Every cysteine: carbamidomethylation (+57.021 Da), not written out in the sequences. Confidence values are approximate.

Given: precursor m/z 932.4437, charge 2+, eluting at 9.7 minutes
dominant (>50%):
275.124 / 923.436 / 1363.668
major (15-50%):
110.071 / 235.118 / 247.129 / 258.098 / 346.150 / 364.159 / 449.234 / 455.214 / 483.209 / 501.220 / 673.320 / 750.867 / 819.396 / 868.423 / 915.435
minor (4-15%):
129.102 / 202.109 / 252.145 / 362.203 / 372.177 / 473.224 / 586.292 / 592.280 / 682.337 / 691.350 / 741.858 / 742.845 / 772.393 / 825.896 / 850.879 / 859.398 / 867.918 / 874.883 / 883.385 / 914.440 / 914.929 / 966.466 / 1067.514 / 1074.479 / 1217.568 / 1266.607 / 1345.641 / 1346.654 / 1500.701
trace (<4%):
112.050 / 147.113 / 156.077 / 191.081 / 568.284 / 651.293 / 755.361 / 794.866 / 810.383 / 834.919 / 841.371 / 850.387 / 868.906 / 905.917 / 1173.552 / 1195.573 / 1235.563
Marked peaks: 147.113 [y1+ +K] | 362.203 [y3+ +SQ] | 449.234 [y4+ +S] | 586.292 [y5+ +H] | 673.320 [y6+ +S] | 772.393 [y7+ +V] | 966.466 [y9+ +GH] | 1067.514 [y10+ +T] | 1195.573 [y11+ +Q] | 1266.607 [y12+ +A] | 1363.668 [y13+ +P] | 682.337 [y13++] | 1500.701 [y14+ +H] | 750.867 [y14++] | 819.396 [y15++ +H] | 867.918 [y16++ +P] | 364.159 [b3+ +EPH] | 501.220 [b4+ +H] | 859.398 [b16++] | 129.102 [y1-H2O+] | 568.284 [y5-H2O+] | 755.361 [y7-NH3+] | 1345.641 [y13-H2O+] | 1346.654 [y13-NH3+] | 741.858 [y14-H2O++] | 810.383 [y15-H2O++] | 346.150 [b3-H2O+] | 483.209 [b4-H2O+] | 651.293 [b6-H2O+] | 1074.479 [b10-H2O+] | 1173.552 [b11-H2O+] | 742.845 [b14-H2O++] | 850.387 [b16-H2O++] | 850.879 [b16-NH3++] | 473.224 [a4+] | 923.436 [parent-H2O++] | 235.118 [internal PH] | 247.129 [internal HH-CO] | 275.124 [internal HH] | 372.177 [internal PHH] | 592.280 [internal PAQTGH] | 110.071 [immonium H] | 868.423 [y16++ iso1]
Possible sequences:
1. EPHHPAQTGHVSHSSQK: high
Modifications: none
Calculated monoisotopic mass: 1862.8772 Da
Mass error: -2.3 ppm
Protein's organism: Homo sapiens
Neutral mass: 1862.873 Da
Residues the ladder does not order: G9-H10, S15-Q16

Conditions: In terms of species, the sample is from Homo sapiens. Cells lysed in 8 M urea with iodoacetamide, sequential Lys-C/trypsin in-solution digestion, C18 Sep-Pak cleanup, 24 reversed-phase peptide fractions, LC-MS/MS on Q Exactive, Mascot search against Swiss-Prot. The sample: run type: fraction series; strain: MHCC97H; material: cells; health: hepatocellular carcinoma; method: Q Exactive, data-dependent LC-MS/MS. MS2 fragmentation method: HCD.